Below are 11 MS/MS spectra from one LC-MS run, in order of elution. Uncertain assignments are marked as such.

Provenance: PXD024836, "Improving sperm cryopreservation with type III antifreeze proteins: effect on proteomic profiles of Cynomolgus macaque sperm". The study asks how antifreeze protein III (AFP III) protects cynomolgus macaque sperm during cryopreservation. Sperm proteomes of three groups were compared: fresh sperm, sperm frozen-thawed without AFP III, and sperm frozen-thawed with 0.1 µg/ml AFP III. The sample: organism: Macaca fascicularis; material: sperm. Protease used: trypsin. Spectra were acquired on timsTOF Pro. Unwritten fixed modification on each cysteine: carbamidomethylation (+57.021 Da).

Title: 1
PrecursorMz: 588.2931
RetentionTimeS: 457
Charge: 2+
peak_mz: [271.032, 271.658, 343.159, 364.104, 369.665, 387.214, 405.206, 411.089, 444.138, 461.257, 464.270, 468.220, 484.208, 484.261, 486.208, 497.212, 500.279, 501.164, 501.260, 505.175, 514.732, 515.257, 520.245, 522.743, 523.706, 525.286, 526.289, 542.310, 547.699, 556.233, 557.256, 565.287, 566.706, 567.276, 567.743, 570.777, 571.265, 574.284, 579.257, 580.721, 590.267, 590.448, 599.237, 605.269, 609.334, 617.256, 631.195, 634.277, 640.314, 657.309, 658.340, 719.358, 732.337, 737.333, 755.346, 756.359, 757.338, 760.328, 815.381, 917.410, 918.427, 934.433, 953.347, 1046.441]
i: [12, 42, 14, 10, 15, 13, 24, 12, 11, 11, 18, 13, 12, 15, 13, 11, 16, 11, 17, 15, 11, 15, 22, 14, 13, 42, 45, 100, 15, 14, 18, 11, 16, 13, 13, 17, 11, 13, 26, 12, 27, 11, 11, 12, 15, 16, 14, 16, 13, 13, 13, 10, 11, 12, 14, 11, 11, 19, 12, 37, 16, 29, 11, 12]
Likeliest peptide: unknown
Precursor neutral mass: 1174.572 Da

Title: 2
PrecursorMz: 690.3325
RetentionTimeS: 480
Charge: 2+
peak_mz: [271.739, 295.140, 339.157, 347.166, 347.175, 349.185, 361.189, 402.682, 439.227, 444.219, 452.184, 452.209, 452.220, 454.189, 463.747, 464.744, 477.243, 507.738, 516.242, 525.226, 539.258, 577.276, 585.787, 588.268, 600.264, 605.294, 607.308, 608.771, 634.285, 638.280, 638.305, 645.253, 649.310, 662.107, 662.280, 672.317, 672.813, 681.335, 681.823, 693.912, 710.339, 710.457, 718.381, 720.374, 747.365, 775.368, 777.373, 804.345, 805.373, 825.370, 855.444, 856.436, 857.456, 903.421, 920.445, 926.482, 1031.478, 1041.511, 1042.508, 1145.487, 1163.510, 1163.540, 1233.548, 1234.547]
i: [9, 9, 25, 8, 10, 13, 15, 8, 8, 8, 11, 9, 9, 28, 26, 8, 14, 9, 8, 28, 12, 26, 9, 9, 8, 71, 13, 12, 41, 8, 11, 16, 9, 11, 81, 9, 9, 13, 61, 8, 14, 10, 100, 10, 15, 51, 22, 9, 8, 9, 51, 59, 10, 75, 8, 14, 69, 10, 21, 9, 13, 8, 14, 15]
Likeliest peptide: (-18.01)-EVQDAHIQQMAK
Posterior probability: 0.75
Could also be: none of these (0.25)
Precursor neutral mass: 1378.650 Da
What each peak is: 349.185 y3; 477.243 y4; 605.294 y5; 718.381 y6; 855.444 y7; 926.482 y8; 463.747 y8^2+; 1041.511 y9; 339.157 b3; 454.189 b4; 525.226 b5; 662.280 b6; 775.368 b7; 903.421 b8; 452.220 b8^2+; 1031.478 b9; 516.242 b9^2+; 1233.548 b11; 588.268 y5-NH3; 645.253 b6-NH3; 507.738 b9-NH3^2+; 1145.487 b10-NH3; 608.771 b11-NH3^2+; 634.285 a6; 747.365 a7; 681.335 precursor-H2O^2+; 681.823 precursor-NH3^2+; 452.184 internal QDAH; 1234.547 b11 iso1

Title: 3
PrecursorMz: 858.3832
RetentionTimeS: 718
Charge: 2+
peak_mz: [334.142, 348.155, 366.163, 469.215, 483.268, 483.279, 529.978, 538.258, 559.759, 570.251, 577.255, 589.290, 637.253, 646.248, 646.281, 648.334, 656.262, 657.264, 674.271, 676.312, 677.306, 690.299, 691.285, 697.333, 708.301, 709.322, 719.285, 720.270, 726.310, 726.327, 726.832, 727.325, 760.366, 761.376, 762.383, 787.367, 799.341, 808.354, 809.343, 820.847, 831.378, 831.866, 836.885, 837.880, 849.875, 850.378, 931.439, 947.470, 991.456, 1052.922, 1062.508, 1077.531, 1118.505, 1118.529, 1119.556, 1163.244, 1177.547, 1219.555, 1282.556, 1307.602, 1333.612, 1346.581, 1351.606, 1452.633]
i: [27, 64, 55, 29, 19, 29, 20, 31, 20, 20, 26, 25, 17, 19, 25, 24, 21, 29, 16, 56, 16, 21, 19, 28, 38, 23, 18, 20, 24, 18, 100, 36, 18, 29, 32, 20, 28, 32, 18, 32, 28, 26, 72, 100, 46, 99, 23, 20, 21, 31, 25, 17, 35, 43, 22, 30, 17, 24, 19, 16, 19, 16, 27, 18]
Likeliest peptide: TYTMTGATENYK(+43.01)HR
Posterior probability: 0.25
Could also be: none of these (0.75)
Precursor neutral mass: 1714.752 Da
What each peak is: 483.279 y3; 760.366 y5; 1118.529 y9; 559.759 y9^2+; 1219.555 y10; 726.327 y12^2+; 366.163 b3; 726.310 b7; 1333.612 y11-NH3; 799.341 y13-NH3^2+; 348.155 b3-H2O; 637.253 b6-H2O; 708.301 b7-H2O; 809.343 b8-H2O; 849.875 precursor-NH3^2+; 334.142 internal TMT

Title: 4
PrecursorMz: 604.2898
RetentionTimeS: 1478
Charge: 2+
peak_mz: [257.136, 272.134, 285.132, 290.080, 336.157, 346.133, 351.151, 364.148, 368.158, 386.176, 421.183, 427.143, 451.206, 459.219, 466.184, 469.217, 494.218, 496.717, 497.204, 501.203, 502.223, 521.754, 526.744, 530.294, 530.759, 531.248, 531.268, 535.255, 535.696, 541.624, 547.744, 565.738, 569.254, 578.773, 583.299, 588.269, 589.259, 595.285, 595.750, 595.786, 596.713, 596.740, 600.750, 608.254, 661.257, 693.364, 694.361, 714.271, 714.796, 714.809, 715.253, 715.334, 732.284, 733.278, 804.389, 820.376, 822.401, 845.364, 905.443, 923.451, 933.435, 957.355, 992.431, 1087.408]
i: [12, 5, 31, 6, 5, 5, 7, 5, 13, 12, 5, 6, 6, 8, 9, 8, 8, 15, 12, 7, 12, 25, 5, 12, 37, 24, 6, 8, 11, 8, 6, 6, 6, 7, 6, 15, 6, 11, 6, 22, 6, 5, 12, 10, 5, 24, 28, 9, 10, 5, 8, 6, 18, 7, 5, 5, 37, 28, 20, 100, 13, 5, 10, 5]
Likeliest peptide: FHTEYGALNR
Posterior probability: 0.99
Intensity explained: 48%; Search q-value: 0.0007; Precursor neutral mass: 1206.565 Da; Order not shown by the fragments: A7-R10
What each peak is: 530.294 y5; 693.364 y6; 822.401 y7; 923.451 y8; 530.759 y9^2+; 285.132 b2; 386.176 b3; 368.158 b6^2+; 272.134 y2-NH3; 804.389 y7-H2O; 905.443 y8-H2O; 521.754 y9-H2O^2+; 497.204 b4-H2O; 451.206 b8-H2O^2+; 257.136 a2; 595.285 precursor-H2O^2+; 595.786 precursor-NH3^2+

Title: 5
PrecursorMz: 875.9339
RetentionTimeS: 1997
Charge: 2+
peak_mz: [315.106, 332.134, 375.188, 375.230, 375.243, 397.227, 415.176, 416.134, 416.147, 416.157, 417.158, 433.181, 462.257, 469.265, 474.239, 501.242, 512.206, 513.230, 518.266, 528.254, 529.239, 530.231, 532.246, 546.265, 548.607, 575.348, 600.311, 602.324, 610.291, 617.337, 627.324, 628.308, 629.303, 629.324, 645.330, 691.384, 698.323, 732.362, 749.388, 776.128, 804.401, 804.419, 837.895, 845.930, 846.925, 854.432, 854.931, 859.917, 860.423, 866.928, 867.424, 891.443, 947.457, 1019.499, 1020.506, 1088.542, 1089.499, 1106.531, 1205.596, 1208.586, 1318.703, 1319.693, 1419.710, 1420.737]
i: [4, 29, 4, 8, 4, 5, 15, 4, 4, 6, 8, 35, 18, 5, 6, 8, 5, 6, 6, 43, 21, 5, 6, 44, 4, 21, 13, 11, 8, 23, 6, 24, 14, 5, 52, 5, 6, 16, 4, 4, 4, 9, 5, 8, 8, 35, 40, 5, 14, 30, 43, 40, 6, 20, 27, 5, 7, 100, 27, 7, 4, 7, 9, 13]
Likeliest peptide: CK(+43.01)TLVSQSNDLSSLR
Posterior probability: 0.55
Could also be: (+43.01)-CKTLVSQSNDLSSLR (0.35)
Too few site-determining ions to place the modification firmly.
Precursor neutral mass: 1749.853 Da
What each peak is for the leading candidate: 375.230 y3; 462.257 y4; 575.348 y5; 804.419 y7; 891.443 y8; 1019.499 y9; 1106.531 y10; 1205.596 y11; 1318.703 y12; 1419.710 y13; 332.134 b2; 433.181 b3; 546.265 b4; 645.330 b5; 732.362 b6; 860.423 b7; 947.457 b8; 501.242 y9-H2O^2+; 1089.499 y10-NH3; 315.106 b2-NH3; 415.176 b3-H2O; 416.157 b3-NH3; 528.254 b4-H2O; 529.239 b4-NH3; 627.324 b5-H2O; 628.308 b5-NH3; 518.266 a4; 617.337 a5; 866.928 precursor-H2O^2+; 867.424 precursor-NH3^2+

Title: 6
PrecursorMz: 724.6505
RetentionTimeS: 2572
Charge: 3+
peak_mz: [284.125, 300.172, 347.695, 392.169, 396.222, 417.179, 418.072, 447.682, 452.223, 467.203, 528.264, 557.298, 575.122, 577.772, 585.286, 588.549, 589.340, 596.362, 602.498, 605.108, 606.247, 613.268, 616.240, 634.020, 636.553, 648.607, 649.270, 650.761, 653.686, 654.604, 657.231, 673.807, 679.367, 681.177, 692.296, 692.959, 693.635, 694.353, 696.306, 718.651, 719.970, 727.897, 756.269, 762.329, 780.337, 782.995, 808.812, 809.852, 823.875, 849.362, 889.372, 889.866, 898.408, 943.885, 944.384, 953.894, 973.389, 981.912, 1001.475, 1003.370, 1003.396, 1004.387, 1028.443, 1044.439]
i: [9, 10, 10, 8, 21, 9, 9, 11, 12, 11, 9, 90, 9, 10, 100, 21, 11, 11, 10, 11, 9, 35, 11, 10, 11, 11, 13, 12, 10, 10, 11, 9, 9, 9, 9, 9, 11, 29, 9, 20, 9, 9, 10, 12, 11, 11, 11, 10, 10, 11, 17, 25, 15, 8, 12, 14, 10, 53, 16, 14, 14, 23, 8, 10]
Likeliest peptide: PLGQCGCTEPAGSYHPVGER
Posterior probability: 0.90
Intensity explained: 38%; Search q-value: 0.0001; Precursor neutral mass: 2170.930 Da; Order not shown by the fragments: P1-L2, G3-Q4, C5-G6, C7-E9, P10-A11, G12-Y14, P16-R20
What each peak is: 557.298 y5; 694.353 y6; 1001.475 y9; 585.286 y11^2+; 780.337 y14^2+; 654.604 y18^3+; 396.222 b4; 613.268 b6; 1003.396 b9; 943.885 y17-H2O^2+; 944.384 y17-NH3^2+; 756.269 b7-NH3; 718.651 precursor-H2O^3+

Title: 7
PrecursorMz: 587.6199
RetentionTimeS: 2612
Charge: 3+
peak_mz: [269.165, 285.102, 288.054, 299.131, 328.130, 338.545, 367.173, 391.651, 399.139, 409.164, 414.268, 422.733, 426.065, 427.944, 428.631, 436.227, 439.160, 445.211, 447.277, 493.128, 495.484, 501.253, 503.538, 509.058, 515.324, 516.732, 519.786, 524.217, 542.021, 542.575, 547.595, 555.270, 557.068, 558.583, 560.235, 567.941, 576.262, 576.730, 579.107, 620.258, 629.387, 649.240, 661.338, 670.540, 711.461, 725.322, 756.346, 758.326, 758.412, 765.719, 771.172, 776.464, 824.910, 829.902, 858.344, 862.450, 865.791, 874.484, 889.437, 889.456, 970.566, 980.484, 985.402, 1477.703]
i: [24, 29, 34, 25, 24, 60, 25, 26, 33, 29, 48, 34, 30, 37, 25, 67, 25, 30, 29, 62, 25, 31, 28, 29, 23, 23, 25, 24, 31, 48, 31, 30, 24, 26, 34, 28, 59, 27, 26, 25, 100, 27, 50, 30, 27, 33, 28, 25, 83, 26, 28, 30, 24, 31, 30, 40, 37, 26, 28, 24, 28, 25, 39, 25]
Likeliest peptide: NFT(-18.01)QSYFDFSKPGIK
Posterior probability: 0.30
Could also be: NFTQS(-18.01)YFDFSKPGIK (0.05); none of these (0.65)
Too few site-determining ions to place the modification firmly.
Precursor neutral mass: 1759.838 Da
What each peak is for the leading candidate: 414.268 y4; 629.387 y6; 776.464 y7; 519.786 y9^2+; 985.402 b8; 874.484 y8-NH3; 328.130 b3-NH3

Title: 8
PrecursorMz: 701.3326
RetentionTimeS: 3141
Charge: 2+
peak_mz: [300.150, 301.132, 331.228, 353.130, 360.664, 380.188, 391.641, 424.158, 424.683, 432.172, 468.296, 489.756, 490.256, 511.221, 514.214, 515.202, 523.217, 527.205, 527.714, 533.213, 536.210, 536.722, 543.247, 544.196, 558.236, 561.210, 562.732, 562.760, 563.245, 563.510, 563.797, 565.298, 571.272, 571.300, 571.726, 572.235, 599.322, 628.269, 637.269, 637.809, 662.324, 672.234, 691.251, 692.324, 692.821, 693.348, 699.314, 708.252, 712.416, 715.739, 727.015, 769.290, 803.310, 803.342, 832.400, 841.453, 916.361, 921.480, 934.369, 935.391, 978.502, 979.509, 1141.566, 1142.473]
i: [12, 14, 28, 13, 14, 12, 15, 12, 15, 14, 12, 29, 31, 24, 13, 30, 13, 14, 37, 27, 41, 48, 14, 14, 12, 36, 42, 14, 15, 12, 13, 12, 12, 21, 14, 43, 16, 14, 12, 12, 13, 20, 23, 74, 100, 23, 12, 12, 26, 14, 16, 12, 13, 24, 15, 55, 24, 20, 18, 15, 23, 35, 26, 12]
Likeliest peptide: EMYHEIMHALK
Posterior probability: 0.99
Intensity explained: 52%; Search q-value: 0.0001; Precursor neutral mass: 1400.651 Da; Order not shown by the fragments: E1-M2
What each peak is: 331.228 y3; 468.296 y4; 599.322 y5; 712.416 y6; 841.453 y7; 978.502 y8; 489.756 y8^2+; 1141.566 y9; 571.300 y9^2+; 424.158 b3; 561.210 b4; 803.342 b6; 934.369 b7; 536.210 b8^2+; 1142.473 b9; 628.269 b10^2+; 672.234 b5-H2O; 916.361 b7-H2O; 527.205 b8-H2O^2+; 562.732 b9-H2O^2+; 533.213 a4; 692.324 precursor-H2O^2+; 692.821 precursor-NH3^2+; 380.188 internal HEI; 490.256 y8^2+ iso1

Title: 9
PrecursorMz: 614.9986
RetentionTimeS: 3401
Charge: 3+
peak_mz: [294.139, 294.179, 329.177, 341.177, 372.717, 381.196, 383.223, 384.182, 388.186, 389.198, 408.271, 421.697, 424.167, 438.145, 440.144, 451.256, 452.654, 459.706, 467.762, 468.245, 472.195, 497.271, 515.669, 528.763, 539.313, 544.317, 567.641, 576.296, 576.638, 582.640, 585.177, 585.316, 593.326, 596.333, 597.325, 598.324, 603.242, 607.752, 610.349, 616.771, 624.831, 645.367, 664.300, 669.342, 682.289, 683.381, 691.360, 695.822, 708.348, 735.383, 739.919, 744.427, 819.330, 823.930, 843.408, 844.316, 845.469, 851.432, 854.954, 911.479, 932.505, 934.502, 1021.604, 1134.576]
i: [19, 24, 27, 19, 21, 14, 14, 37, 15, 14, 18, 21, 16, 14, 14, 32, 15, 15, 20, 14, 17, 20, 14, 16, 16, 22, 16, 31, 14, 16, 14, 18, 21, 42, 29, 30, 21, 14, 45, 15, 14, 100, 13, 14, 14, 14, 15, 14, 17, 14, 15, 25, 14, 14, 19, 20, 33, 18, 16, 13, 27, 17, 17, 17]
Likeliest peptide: VPDK(+43.01)LLDSSTVTHLFK
Posterior probability: 0.70
Could also be: (+43.01)-VPDKLLDSSTVTHLFK (0.20); none of these (0.10)
Too few site-determining ions to place the modification firmly.
Precursor neutral mass: 1841.974 Da
What each peak is for the leading candidate: 294.179 y2; 544.317 y4; 645.367 y5; 744.427 y6; 372.717 y6^2+; 845.469 y7; 932.505 y8; 1134.576 y10; 823.930 y14^2+; 596.333 b5; 911.479 b8; 294.139 b3-H2O; 384.182 internal PDK(+43.01); 389.198 internal STVT; 610.349 internal PDK(+43.01)LL

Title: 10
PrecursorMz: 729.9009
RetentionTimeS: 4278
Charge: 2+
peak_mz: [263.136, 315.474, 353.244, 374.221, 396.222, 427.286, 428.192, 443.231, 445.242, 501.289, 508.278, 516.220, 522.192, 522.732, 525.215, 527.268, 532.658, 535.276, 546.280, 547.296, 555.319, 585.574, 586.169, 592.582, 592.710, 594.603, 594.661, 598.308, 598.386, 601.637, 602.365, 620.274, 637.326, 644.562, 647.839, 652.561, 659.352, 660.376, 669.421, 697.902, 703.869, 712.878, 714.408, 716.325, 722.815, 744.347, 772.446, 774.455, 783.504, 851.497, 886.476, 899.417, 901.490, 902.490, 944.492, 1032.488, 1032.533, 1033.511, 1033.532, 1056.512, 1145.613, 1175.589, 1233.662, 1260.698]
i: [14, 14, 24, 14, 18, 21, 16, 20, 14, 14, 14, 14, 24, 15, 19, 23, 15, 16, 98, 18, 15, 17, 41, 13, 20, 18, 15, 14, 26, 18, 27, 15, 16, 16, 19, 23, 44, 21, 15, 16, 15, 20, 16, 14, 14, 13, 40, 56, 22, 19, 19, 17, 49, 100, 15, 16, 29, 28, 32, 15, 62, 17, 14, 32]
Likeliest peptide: SLFPELLLLVEDA
Posterior probability: 0.55
Could also be: none of these (0.45)
Precursor neutral mass: 1457.787 Da
What each peak is: 546.280 y5; 659.352 y6; 772.446 y7; 445.242 b4

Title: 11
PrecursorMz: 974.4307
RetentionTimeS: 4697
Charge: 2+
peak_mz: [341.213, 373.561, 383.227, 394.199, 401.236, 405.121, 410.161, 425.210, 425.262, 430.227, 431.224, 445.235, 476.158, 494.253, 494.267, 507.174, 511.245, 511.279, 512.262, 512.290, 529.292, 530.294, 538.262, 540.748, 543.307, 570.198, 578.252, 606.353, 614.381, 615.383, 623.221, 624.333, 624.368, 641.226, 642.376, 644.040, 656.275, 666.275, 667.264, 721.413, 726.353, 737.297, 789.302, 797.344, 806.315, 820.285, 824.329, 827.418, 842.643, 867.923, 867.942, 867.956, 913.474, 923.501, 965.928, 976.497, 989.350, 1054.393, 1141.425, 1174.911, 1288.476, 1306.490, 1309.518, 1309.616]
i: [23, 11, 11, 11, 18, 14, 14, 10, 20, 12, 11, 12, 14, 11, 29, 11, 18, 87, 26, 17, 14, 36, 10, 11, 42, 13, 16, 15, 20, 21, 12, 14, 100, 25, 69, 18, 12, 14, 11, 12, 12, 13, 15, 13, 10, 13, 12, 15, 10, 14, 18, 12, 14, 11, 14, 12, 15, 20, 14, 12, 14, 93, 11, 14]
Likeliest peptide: QTVTVLPGGCFFASDDSF
Posterior probability: 0.60
Could also be: none of these (0.40)
Precursor neutral mass: 1946.847 Da
What each peak is: 570.198 y5; 1306.490 y12; 430.227 b4; 529.292 b5; 642.376 b6; 623.221 y6-H2O; 1288.476 y12-H2O; 511.279 b5-H2O; 512.262 b5-NH3; 624.368 b6-H2O; 721.413 b7-H2O; 614.381 a6; 965.928 precursor-NH3^2+; 401.236 internal TVTV; 405.121 internal SDDS